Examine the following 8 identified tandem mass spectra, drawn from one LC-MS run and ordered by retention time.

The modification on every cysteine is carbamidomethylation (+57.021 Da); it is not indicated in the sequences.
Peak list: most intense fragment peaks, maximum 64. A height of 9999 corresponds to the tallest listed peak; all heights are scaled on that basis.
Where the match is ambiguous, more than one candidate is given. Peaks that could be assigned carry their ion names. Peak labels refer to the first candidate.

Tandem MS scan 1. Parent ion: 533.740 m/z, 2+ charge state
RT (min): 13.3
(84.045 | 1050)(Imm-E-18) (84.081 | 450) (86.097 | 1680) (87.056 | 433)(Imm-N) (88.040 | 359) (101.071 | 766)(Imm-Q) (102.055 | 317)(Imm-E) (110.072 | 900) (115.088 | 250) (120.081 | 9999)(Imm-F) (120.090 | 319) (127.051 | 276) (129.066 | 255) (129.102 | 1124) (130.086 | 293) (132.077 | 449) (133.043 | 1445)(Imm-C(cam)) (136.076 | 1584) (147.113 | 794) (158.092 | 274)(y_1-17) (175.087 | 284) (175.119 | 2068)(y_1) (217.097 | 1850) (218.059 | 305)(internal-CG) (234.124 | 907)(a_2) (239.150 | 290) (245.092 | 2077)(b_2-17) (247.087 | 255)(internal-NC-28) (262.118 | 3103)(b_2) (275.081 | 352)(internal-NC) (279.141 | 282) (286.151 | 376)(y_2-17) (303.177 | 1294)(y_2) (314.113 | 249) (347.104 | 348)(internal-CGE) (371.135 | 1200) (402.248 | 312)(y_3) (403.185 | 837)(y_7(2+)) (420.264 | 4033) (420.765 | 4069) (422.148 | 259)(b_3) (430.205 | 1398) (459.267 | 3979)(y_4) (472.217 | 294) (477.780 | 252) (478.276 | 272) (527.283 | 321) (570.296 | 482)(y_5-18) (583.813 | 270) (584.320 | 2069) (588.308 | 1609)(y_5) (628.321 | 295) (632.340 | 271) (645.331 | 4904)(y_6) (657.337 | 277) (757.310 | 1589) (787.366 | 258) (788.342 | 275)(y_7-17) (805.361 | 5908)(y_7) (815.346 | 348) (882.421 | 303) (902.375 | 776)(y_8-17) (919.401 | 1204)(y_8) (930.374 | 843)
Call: FNCGEGVQR
Confidence in the match: 99%
Chemical formula: C43H67N15O15S
Share of listed intensity explained: 60%
Cleavages seen: 8 of 8
Organism: Homo sapiens
Stretches of unproven order: none

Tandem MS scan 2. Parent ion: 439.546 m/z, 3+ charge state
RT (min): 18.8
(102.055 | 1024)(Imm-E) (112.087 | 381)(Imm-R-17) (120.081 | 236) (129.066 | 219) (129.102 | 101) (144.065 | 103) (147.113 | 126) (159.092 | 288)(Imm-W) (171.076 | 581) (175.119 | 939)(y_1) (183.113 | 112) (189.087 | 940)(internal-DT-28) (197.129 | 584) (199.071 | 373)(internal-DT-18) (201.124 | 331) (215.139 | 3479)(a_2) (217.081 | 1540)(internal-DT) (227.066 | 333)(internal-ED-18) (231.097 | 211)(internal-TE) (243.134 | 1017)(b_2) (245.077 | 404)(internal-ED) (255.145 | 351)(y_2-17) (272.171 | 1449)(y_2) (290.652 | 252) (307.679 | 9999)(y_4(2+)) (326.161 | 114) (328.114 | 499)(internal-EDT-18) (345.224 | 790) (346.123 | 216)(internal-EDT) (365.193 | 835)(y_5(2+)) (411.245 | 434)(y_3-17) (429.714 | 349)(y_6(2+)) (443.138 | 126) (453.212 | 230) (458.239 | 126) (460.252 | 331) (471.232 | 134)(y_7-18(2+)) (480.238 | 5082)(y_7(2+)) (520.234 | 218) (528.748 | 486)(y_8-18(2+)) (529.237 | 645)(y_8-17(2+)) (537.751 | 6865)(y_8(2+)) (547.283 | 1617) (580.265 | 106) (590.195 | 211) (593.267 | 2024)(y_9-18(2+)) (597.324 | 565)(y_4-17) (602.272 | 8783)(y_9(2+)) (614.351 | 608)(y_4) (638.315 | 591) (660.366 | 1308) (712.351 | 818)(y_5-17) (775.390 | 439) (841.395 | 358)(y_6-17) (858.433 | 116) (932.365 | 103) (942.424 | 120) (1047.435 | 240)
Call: IEDTEDWRPR
Confidence in the match: 99%
Chemical formula: C56H85N17O20
Share of listed intensity explained: 85%
Cleavages seen: 8 of 9
Organism: Homo sapiens
Stretches of unproven order: W7-R8

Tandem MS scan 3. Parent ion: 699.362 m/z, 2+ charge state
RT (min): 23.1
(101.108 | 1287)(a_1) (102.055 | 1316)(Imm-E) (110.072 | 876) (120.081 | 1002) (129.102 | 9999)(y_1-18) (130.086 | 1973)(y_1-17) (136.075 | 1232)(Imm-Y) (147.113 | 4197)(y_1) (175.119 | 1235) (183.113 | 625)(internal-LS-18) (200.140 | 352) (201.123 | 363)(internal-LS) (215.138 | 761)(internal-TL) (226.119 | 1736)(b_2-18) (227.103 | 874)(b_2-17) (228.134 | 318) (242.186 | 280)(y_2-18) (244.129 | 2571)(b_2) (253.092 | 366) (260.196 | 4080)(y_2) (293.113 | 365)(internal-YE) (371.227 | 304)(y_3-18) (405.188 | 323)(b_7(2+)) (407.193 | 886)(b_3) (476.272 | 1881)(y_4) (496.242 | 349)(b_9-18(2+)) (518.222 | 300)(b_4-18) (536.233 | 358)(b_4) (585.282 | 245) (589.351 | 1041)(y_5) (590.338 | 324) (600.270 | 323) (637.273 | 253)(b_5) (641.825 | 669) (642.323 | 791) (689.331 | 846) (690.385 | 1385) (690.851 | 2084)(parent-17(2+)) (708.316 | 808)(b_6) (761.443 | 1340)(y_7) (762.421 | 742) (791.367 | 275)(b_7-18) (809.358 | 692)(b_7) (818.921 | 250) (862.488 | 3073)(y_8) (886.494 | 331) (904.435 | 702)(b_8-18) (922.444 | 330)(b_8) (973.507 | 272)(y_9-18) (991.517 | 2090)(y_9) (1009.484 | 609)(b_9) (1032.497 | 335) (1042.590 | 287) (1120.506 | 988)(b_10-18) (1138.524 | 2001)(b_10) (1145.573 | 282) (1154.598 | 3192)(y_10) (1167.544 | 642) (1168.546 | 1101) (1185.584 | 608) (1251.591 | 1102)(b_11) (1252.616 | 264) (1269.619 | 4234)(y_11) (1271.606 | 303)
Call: KDYETATLSEIK
Confidence in the match: 99%
Chemical formula: C61H100N14O23
Share of listed intensity explained: 82%
Cleavages seen: 11 of 11
Organism: Homo sapiens
Stretches of unproven order: none

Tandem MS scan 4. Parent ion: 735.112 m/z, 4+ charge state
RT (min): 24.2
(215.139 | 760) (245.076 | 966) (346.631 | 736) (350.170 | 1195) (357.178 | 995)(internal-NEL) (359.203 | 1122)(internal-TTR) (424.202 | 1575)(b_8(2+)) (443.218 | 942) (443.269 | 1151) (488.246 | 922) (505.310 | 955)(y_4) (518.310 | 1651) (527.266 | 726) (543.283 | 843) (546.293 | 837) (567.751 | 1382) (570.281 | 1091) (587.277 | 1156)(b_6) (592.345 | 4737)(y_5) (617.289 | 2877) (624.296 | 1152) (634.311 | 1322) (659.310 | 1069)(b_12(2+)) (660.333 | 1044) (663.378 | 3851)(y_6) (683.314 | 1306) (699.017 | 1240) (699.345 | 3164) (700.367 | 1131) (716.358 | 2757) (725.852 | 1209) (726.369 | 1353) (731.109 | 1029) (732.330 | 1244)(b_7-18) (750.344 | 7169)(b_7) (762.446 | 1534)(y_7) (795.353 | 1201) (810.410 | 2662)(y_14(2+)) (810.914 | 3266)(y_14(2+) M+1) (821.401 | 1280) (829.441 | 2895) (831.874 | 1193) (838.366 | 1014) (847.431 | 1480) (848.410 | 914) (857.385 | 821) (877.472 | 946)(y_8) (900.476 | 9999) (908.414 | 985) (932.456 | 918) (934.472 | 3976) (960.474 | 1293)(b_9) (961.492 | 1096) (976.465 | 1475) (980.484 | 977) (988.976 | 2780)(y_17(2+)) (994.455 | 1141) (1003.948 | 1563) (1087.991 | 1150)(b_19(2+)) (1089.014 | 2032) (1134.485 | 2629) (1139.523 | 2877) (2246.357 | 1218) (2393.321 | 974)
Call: KTGQGDYPLNNELDKEQEDVASTTRK with an M+1 precursor
Confidence in the match: 90%
Chemical formula: C122H198N36O48
Share of listed intensity explained: 33%
Cleavages seen: 10 of 25
Organism: Homo sapiens
Stretches of unproven order: K1-D6, N10-E12, L13-E18, T23-K26

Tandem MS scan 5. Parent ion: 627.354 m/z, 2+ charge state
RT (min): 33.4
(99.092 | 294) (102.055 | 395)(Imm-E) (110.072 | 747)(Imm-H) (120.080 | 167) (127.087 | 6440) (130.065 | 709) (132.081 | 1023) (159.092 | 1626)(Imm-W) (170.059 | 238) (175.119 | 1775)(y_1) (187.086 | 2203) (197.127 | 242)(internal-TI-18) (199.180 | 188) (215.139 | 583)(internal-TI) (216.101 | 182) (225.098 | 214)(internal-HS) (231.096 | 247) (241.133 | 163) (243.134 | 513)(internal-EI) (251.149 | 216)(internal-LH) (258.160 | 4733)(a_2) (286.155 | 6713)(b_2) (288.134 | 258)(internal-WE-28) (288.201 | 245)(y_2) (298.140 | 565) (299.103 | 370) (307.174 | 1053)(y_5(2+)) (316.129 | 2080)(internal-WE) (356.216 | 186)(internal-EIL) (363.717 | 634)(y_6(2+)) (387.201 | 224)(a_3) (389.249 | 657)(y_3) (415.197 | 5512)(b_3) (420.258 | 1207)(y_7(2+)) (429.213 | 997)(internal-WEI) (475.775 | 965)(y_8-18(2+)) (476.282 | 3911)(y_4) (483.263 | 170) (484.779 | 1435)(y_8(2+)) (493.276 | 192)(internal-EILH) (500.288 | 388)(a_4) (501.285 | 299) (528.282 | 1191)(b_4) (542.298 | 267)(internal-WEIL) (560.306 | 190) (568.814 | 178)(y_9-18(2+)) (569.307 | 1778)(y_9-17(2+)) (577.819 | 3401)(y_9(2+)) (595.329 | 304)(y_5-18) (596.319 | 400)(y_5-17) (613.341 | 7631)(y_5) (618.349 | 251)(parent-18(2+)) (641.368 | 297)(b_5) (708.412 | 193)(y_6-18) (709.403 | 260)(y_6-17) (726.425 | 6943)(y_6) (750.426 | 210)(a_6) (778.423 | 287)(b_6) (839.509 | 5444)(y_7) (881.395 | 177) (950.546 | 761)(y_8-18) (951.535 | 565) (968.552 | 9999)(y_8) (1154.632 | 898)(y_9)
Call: VWEILHSTIR
Confidence in the match: 99%
Chemical formula: C58H92N16O15
Share of listed intensity explained: 85%
Cleavages seen: 9 of 9
Organism: Homo sapiens
Stretches of unproven order: none

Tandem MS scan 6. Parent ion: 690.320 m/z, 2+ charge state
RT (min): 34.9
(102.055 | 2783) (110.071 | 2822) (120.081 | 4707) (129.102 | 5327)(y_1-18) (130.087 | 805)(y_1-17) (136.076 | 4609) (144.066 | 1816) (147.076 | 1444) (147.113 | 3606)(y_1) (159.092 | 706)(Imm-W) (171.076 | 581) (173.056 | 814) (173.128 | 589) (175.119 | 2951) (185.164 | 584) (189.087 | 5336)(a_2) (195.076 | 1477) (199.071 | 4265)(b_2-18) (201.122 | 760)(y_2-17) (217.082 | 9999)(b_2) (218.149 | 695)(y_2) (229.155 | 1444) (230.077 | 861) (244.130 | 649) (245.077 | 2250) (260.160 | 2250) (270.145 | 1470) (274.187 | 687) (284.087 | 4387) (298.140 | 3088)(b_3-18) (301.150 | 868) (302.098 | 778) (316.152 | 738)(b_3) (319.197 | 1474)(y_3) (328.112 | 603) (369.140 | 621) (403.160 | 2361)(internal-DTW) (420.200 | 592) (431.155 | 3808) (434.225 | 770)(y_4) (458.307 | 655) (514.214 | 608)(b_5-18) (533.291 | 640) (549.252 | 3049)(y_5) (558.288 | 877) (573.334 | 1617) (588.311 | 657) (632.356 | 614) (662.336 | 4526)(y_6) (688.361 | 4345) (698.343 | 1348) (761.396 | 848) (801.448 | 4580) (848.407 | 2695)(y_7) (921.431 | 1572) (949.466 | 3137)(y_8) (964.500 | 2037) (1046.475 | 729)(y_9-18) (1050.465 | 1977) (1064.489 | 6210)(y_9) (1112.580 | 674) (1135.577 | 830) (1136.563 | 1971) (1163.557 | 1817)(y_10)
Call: DTVDTWLDDTAK
Confidence in the match: 99%
Chemical formula: C59H90N14O24
Share of listed intensity explained: 47%
Cleavages seen: 10 of 11
Organism: Homo sapiens
Stretches of unproven order: D1-T2

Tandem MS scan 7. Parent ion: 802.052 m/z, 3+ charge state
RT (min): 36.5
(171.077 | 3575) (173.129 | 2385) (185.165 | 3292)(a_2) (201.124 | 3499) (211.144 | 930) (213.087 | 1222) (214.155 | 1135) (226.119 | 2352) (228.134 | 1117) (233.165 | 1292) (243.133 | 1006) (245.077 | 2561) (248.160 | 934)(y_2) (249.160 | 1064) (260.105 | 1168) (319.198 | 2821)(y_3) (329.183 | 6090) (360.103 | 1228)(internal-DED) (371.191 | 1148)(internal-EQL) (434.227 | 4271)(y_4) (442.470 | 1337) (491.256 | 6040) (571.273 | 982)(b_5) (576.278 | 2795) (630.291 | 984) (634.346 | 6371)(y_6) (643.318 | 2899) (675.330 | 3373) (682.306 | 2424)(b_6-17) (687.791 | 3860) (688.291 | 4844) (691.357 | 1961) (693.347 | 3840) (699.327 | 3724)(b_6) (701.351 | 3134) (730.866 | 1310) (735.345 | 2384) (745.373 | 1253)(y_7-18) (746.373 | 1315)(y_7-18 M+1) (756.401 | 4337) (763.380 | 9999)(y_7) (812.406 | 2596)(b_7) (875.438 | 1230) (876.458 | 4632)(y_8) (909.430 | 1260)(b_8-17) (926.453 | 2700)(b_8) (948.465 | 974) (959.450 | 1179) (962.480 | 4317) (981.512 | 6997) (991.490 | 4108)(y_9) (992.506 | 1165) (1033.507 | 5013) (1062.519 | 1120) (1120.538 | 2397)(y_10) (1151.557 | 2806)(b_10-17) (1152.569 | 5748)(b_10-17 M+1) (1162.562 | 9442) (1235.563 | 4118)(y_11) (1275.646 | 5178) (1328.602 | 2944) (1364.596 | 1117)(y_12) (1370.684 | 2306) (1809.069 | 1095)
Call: LVDNEQLNLEDEDIESIDATK with an M+1 precursor
Confidence in the match: 90%
Chemical formula: C100H163N25O43
Share of listed intensity explained: 38%
Cleavages seen: 14 of 20
Organism: Homo sapiens
Stretches of unproven order: L1-E5, S16-I17, T20-K21

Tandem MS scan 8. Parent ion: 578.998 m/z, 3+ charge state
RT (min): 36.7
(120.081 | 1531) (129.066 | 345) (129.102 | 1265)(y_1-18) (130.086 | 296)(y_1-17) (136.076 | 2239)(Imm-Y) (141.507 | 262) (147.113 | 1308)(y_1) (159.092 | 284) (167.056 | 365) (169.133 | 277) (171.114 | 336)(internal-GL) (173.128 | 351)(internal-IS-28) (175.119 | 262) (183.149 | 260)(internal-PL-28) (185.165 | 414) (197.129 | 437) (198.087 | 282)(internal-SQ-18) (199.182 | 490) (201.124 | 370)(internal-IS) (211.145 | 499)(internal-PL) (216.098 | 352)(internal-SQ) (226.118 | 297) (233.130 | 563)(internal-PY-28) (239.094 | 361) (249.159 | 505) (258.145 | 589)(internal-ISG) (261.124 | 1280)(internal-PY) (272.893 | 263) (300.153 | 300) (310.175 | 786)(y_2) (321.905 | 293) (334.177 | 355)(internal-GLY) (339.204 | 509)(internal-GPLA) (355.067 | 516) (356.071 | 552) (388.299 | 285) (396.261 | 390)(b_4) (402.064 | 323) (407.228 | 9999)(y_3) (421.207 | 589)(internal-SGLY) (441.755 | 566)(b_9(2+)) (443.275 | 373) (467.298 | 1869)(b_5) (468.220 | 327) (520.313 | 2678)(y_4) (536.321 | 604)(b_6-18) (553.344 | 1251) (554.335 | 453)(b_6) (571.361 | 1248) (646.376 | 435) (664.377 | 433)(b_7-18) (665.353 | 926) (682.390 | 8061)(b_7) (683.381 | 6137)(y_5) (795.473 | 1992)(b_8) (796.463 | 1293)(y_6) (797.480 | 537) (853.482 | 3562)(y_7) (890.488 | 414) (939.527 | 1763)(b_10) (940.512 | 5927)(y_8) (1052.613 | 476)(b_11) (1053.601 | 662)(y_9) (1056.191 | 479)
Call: KGPLASQISGLYLPYK
Confidence in the match: 99%
Chemical formula: C82H131N19O22
Share of listed intensity explained: 80%
Cleavages seen: 12 of 15
Organism: Homo sapiens
Stretches of unproven order: K1-L4

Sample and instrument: The sample comes from Homo sapiens. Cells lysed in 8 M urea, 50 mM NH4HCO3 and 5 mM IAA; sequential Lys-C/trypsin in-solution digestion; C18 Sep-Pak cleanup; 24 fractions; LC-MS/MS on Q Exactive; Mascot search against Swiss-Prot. Sample conditions: run type: fraction series; strain: Hep3B; material: cells; health: hepatocellular carcinoma; method: Q Exactive, data-dependent LC-MS/MS; fraction: fraction 19. Which fragmentation method? HCD.